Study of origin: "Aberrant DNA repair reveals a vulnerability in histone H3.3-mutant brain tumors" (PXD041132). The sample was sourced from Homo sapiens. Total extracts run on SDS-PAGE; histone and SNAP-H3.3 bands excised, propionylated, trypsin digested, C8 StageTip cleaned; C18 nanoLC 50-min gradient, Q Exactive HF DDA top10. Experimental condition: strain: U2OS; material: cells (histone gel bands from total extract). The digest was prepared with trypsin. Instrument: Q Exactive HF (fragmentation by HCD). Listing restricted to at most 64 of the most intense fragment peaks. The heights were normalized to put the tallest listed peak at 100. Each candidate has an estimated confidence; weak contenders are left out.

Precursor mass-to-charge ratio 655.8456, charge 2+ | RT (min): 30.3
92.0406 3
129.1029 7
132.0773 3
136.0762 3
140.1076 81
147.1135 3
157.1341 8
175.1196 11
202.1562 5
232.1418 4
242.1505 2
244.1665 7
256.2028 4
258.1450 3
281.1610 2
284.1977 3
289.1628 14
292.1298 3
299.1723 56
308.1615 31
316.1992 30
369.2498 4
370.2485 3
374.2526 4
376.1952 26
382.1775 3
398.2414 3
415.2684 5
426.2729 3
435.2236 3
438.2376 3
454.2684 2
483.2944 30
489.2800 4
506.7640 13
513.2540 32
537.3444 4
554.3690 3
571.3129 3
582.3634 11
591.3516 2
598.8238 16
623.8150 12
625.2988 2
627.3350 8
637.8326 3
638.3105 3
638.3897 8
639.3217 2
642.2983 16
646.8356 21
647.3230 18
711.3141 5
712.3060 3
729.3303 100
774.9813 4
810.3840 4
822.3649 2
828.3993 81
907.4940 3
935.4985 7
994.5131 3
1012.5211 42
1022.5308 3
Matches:
* GGK[Propionyl]K[Propionyl]VSEHSGGR [strong, 90%]
Mods: propionylation on K3 and propionylation on K4; Elemental formula: C54H91N19O19; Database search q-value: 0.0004; Organism: Homo sapiens
Annotated peaks: 175.1196 y1, 232.1418 y2, 242.1505 internal GK[Propionyl], 256.2028 internal K[Propionyl]V-CO, 281.1610 b3-H2O, 284.1977 internal K[Propionyl]V, 289.1628 y3, 299.1723 b3, 369.2498 internal K[Propionyl]K[Propionyl], 376.1952 y4, 426.2729 internal GK[Propionyl]K[Propionyl], 483.2944 b4, 506.7640 y9++, 513.2540 y5, 554.3690 a5, 582.3634 b5, 598.8238 y10++, 627.3350 y11++, 642.2983 y6, 646.8356 precursor-H2O++, 711.3141 y7-H2O, 712.3060 y7-NH3, 729.3303 y7, 810.3840 y8-H2O, 828.3993 y8, 935.4985 b8, 994.5131 y9-H2O, 1012.5211 y9, 1022.5308 b9